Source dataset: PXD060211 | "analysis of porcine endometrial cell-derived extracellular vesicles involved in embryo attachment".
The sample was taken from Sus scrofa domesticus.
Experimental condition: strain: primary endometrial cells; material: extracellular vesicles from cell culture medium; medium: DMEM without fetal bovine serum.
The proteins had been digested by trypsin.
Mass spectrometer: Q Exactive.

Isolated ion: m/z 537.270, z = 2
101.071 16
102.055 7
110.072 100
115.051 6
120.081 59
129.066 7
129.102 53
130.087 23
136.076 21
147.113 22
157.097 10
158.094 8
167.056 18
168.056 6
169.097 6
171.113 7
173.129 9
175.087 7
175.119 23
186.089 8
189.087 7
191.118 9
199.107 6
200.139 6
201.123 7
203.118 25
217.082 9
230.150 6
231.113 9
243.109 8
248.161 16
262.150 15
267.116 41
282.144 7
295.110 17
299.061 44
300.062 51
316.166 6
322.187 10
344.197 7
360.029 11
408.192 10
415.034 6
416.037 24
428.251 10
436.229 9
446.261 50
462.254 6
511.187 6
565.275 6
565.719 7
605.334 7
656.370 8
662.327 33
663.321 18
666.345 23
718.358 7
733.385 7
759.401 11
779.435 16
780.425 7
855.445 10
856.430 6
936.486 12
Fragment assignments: -
Match: no reliable match